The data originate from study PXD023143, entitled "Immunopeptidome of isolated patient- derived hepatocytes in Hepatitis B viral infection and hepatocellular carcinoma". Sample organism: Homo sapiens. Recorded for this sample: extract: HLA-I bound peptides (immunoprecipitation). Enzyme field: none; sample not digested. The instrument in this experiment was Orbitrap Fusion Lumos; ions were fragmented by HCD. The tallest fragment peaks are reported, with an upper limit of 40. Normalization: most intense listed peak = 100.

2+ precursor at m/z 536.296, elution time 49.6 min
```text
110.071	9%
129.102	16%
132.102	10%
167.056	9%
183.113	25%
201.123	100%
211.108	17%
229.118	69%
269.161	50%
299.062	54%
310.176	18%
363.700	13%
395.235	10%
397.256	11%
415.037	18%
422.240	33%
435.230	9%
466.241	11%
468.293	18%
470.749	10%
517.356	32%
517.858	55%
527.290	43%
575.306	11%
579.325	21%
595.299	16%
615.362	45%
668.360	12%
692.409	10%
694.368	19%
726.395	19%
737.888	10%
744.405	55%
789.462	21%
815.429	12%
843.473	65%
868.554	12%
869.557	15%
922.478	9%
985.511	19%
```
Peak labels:
132.102	y1 +I
269.161	y2 +H
397.256	y3 +K
468.293	y4 +A
615.362	y5 +F
744.405	y6 +E
843.473	y7 +V
422.240	y7++
229.118	b2 +EV
470.749	b8++
726.395	y6-H2O
363.700	y6-H2O++
211.108	b2-H2O
310.176	b3-H2O
922.478	b8-H2O
201.123	a2
527.290	precursor-H2O++
110.071	H immonium
Sequence: EVVEFAKHI
Probability: 0.99
Runners-up: nothing close
Modifications: none
Formula: C50H78N12O14
Monoisotopic mass: 1070.5760 Da
Share of listed intensity explained: 59%